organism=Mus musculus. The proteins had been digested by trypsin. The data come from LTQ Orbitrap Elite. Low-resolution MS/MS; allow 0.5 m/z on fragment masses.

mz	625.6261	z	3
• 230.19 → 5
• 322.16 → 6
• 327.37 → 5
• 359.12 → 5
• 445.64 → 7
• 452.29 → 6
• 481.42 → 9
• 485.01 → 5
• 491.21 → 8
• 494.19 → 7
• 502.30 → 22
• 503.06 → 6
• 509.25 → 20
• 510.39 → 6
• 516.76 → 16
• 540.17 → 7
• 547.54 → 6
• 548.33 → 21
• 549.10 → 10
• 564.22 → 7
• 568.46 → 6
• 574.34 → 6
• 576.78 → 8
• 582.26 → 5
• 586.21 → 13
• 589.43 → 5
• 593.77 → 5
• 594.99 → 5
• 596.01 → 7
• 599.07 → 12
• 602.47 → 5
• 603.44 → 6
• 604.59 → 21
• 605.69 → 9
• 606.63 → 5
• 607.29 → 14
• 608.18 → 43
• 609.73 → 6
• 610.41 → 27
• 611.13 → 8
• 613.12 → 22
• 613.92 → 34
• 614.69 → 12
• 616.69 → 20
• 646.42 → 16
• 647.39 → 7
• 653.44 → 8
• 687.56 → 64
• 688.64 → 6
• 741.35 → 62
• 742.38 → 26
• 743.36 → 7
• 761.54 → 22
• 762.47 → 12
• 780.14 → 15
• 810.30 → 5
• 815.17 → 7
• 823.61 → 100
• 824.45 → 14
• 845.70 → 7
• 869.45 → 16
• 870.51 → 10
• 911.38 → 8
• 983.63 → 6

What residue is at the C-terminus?
Arginine, R.

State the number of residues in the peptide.
15 residues in total.

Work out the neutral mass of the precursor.
In daltons, 1873.856, from (m/z − 1.00728) × 3.

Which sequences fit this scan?
* TQSK[Carbamidomethyl]PEDEADEWARR - 90%

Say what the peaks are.
b2 = 230.19, y7²⁺ = 452.29, b4 = 502.30, y8²⁺ = 516.76, y9²⁺ = 574.34, b5-NH3 = 582.26, y11²⁺ = 687.56, y12²⁺ = 780.14, y13²⁺ = 823.61

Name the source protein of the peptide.
LIM domain-binding protein 3 (Ldb3, Q9JKS4), residues 249 to 263.

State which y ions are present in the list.
y7, y8, y9, y11, y12 and y13.

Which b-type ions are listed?
b2 and b4.